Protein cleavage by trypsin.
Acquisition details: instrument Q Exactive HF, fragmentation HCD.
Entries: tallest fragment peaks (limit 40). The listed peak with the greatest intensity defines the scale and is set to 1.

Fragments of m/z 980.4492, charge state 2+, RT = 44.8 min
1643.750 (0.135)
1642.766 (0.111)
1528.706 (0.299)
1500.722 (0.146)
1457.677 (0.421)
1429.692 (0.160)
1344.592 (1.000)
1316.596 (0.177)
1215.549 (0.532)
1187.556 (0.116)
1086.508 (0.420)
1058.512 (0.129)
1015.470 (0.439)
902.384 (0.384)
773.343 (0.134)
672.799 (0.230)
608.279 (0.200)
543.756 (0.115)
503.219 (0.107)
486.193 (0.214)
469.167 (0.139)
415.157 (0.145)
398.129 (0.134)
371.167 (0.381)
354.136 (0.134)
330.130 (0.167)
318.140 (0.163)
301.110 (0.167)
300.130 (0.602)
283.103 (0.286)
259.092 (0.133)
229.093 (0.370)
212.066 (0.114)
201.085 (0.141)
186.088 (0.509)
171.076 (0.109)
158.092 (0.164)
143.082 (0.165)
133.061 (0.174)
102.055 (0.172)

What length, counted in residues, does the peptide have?
18 amino acid residues.

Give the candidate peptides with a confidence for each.
AAETERDELAEEIANNAN (confidence 99%)

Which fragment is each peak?
immonium E 102.055 | y1 133.061 | b2 143.082 | y2-H2O 186.088 | internal-AE 201.085 | internal-NN 229.093 | internal-EE 259.092 | y3-H2O 300.130 | y3 318.140 | internal-AEE 330.130 | internal-ANNA 371.167 | y4-NH3 415.157 | y5-NH3 486.193 | y5 503.219 | b10++ 543.756 | b11++ 608.279 | b12++ 672.799 | b7 773.343 | b8 902.384 | b9 1015.470 | y10 1058.512 | b10 1086.508 | y11 1187.556 | b11 1215.549 | a12 1316.596 | b12 1344.592 | b13 1457.677 | a14 1500.722 | b14 1528.706 | b15 1642.766